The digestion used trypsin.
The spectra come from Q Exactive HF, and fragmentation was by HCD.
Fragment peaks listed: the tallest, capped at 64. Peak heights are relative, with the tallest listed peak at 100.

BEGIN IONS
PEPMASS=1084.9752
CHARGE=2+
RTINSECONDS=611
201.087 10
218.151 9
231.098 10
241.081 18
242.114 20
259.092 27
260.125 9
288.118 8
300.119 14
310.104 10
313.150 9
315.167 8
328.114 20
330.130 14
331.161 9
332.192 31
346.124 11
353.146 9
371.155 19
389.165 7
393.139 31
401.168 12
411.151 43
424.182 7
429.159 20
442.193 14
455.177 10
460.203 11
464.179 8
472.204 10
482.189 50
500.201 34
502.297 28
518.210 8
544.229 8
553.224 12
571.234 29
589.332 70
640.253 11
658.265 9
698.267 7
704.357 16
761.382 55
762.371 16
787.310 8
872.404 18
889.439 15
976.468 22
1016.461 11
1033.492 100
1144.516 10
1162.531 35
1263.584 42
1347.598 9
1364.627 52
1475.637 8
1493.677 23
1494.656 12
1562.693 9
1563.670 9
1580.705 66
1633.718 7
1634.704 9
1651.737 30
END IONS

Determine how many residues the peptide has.
Length: 21 residues.

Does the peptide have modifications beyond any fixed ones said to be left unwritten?
Yes, it is modified: acetylation on K18.

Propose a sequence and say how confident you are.
EESTAASETTEGSQGDSK(ac)NAK 99%

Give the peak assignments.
{"218.151": "y2", "231.098": "a2", "241.081": "b2-18", "242.114": "int STA-18", "259.092": "b2", "260.125": "int STA", "288.118": "int ASE", "315.167": "y3-17", "328.114": "b3-18", "331.161": "int STAA", "332.192": "y3", "346.124": "b3", "389.165": "int ESTA", "429.159": "b4-18", "500.201": "b5-18", "502.297": "y4", "518.210": "b5", "571.234": "b6-18", "589.332": "y5", "658.265": "b7-18", "704.357": "y6", "761.382": "y7", "787.310": "b8-18", "872.404": "y8-17", "889.439": "y8", "976.468": "y9", "1016.461": "y10-17", "1033.492": "y10", "1144.516": "y11-18", "1162.531": "y11", "1263.584": "y12", "1347.598": "y13-17", "1364.627": "y13", "1493.677": "y14", "1562.693": "y15-18", "1563.670": "y15-17", "1580.705": "y15", "1633.718": "y16-18", "1634.704": "y16-17", "1651.737": "y16"}

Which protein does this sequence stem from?
CREB-binding protein (CREBBP, Q92793), residues 1566 to 1586.